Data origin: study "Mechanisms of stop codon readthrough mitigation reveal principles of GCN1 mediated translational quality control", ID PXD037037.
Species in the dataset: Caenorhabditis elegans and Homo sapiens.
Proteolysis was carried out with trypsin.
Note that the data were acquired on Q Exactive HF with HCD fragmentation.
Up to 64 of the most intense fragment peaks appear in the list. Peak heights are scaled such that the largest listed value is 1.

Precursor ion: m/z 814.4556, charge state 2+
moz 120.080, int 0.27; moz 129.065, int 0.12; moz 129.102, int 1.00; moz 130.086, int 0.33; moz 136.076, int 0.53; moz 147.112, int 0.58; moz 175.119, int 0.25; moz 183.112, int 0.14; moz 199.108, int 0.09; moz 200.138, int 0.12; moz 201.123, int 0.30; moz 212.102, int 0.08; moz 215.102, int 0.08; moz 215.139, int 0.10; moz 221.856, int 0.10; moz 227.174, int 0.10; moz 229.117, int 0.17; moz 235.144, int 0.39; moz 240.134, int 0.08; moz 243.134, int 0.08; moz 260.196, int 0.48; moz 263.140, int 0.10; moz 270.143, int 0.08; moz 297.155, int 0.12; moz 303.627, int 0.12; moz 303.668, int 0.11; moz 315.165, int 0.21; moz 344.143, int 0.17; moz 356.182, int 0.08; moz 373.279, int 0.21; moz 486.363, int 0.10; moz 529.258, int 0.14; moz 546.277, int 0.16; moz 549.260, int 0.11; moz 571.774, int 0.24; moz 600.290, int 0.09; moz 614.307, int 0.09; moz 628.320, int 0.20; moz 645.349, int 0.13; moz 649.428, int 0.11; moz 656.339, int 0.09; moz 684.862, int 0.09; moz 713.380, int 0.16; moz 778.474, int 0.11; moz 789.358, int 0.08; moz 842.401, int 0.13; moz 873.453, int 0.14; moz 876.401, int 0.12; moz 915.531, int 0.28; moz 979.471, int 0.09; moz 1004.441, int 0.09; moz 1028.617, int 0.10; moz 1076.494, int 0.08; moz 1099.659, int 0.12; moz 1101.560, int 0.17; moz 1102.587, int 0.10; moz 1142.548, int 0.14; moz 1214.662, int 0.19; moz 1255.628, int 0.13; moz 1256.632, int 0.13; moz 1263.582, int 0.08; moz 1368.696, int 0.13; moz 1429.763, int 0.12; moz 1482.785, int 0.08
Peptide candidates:
  KADVDAIHEYLLLK 0.99
Modified residues: none
Precursor mass error: -0.9 ppm
Bonds covered: 12 of 13
From protein: Probable ATP-dependent RNA helicase DDX41 (DDX41, Q9UJV9)
Observed mass: 1626.897 Da
Assignments:
moz 120.080, int 0.27, assignment ?; moz 129.065, int 0.12, assignment ?; moz 129.102, int 1.00, assignment y1-H2O; moz 130.086, int 0.33, assignment y1-NH3; moz 136.076, int 0.53, assignment imm(Y); moz 147.112, int 0.58, assignment y1; moz 175.119, int 0.25, assignment ?; moz 183.112, int 0.14, assignment b2-NH3; moz 199.108, int 0.09, assignment ?; moz 200.138, int 0.12, assignment b2; moz 201.123, int 0.30, assignment ?; moz 212.102, int 0.08, assignment ?; moz 215.102, int 0.08, assignment int DV; moz 215.139, int 0.10, assignment ?; moz 221.856, int 0.10, assignment ?; moz 227.174, int 0.10, assignment int LL; moz 229.117, int 0.17, assignment ?; moz 235.144, int 0.39, assignment ?; moz 240.134, int 0.08, assignment ?; moz 243.134, int 0.08, assignment ?; moz 260.196, int 0.48, assignment y2; moz 263.140, int 0.10, assignment ?; moz 270.143, int 0.08, assignment ?; moz 297.155, int 0.12, assignment b3-H2O; moz 303.627, int 0.12, assignment ?; moz 303.668, int 0.11, assignment ?; moz 315.165, int 0.21, assignment b3; moz 344.143, int 0.17, assignment ?; moz 356.182, int 0.08, assignment ?; moz 373.279, int 0.21, assignment y3; moz 486.363, int 0.10, assignment y4; moz 529.258, int 0.14, assignment b5; moz 546.277, int 0.16, assignment ?; moz 549.260, int 0.11, assignment ?; moz 571.774, int 0.24, assignment b10++; moz 600.290, int 0.09, assignment b6; moz 614.307, int 0.09, assignment ?; moz 628.320, int 0.20, assignment b11++; moz 645.349, int 0.13, assignment ?; moz 649.428, int 0.11, assignment y5; moz 656.339, int 0.09, assignment ?; moz 684.862, int 0.09, assignment b12++; moz 713.380, int 0.16, assignment b7; moz 778.474, int 0.11, assignment y6; moz 789.358, int 0.08, assignment ?; moz 842.401, int 0.13, assignment ?; moz 873.453, int 0.14, assignment ?; moz 876.401, int 0.12, assignment ?; moz 915.531, int 0.28, assignment y7; moz 979.471, int 0.09, assignment b9; moz 1004.441, int 0.09, assignment ?; moz 1028.617, int 0.10, assignment y8; moz 1076.494, int 0.08, assignment ?; moz 1099.659, int 0.12, assignment y9; moz 1101.560, int 0.17, assignment ?; moz 1102.587, int 0.10, assignment ?; moz 1142.548, int 0.14, assignment b10; moz 1214.662, int 0.19, assignment y10; moz 1255.628, int 0.13, assignment b11; moz 1256.632, int 0.13, assignment b11 13C; moz 1263.582, int 0.08, assignment ?; moz 1368.696, int 0.13, assignment b12; moz 1429.763, int 0.12, assignment ?; moz 1482.785, int 0.08, assignment y13-NH3